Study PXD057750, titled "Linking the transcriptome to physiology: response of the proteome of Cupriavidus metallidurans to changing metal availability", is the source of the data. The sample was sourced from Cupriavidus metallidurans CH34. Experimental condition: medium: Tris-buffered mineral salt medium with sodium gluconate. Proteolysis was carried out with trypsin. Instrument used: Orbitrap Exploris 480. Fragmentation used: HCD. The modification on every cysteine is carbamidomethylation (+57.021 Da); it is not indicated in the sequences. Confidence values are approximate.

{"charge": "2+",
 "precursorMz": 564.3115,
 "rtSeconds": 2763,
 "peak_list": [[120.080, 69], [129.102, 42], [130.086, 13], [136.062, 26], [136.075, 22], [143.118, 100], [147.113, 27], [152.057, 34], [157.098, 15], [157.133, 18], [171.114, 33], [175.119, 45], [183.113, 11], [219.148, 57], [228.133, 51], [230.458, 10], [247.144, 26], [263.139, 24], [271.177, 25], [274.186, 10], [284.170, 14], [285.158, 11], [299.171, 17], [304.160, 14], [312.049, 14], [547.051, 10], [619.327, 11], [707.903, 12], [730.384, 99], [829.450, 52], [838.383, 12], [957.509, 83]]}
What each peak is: 175.119 (y1), 304.160 (y2), 730.384 (y6), 829.450 (y7), 957.509 (y9), 171.114 (b2), 228.133 (b3), 299.171 (b4), 143.118 (a2), 271.177 (a4), 129.102 (internal VG-CO), 157.098 (internal VG)
First choice: GIGAVGQQLER (confidence 0.99)
Modified residues: none
Elemental formula: C47H82N16O16
Explained intensity: 57%
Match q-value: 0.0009
Specificity: one end was not made by the enzyme